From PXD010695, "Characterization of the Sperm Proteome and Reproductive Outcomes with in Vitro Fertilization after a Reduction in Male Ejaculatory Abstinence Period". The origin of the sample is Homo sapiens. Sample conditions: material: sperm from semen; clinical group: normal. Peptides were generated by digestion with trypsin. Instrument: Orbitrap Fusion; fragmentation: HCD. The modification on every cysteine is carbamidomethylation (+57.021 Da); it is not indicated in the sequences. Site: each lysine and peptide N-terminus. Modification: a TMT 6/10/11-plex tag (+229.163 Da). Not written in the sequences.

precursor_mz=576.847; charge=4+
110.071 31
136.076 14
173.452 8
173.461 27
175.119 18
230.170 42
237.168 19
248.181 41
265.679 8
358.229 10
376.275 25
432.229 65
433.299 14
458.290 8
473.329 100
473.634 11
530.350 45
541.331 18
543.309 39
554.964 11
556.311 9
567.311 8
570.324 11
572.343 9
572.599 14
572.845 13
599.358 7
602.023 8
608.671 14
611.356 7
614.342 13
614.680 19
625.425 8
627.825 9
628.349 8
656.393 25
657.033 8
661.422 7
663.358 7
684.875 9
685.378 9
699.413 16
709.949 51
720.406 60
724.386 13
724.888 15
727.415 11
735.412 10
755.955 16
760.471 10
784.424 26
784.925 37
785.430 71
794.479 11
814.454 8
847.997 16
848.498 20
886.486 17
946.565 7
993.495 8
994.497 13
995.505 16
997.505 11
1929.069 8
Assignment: QGQLETPGKLPSHPK
Chance of being right: 99%
Elemental formula: C95[13C]12H177N24[15N]3O28 | Intensity explained: 47% | Species: Homo sapiens | Order taken from the database: G2-Q3, G8-K9, P11-S12
Peak identities: 110.071 immonium H | 230.170 tag ion | 237.168 y2++ | 358.229 b1 | 376.275 y1 | 473.329 y2 | 473.634 y9+++ | 543.309 b3 | 572.343 prec-H2O++++ | 572.599 prec-H2O++++ iso1 | 572.845 prec-H2O++++ iso2 | 611.356 b13+++ | 625.425 int. PGKL | 656.393 b4 | 661.422 y8++ | 699.413 b9++ | 709.949 y9++ | 755.955 b10++ | 760.471 y10++ | 785.430 b5 | 794.479 y5 | 847.997 b12++ | 848.498 b12++ iso1 | 886.486 b6
Probably co-isolated: SDPVVSYR (2+, m/z 576.32): 175.119 y1 | 432.229 b2 | 628.349 b4 | 720.406 y6 | 727.415 b5 | 814.454 b6